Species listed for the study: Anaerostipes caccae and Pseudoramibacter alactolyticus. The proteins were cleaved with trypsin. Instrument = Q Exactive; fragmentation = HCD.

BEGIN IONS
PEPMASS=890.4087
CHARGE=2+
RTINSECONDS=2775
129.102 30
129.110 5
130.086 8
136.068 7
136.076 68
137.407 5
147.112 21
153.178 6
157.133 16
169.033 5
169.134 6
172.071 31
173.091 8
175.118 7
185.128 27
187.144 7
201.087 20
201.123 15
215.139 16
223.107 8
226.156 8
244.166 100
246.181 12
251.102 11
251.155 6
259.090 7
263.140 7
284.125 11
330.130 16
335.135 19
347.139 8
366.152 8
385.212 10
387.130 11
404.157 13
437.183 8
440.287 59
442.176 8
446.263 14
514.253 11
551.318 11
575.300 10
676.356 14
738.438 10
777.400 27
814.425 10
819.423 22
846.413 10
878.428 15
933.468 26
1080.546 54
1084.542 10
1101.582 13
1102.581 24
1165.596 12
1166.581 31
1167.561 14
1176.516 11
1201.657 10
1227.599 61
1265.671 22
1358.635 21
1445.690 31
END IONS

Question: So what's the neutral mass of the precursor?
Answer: It is 1778.803 Da, since (m/z − 1.00728) × 2 gives that value.

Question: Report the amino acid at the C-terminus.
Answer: Lysine, K.

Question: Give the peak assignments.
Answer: {"y1": 147.112, "y2": 244.166, "y4": 440.287, "y7": 819.423, "y8": 933.468, "y9": 1080.546, "y10": 1227.599, "y11": 1358.635, "y12": 1445.690, "b2": 172.071, "b3": 335.135, "y1-H2O": 129.102, "y1-NH3": 130.086, "y2-H2O": 226.156, "y5-H2O": 551.318, "b4-H2O": 404.157, "internal YS-CO": 223.107, "internal YS": 251.102, "imm Y": 136.076}

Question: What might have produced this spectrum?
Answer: GNYSMFFNSYEPVPK (firm, 99%)
Likely interfering peptide: ALAEEVM[+15.9949]QLTTEAEVK [z=2] - b2 185.128, y2 246.181, y4 446.263, b5 514.253, y5 575.300, y6 676.356, y7 777.400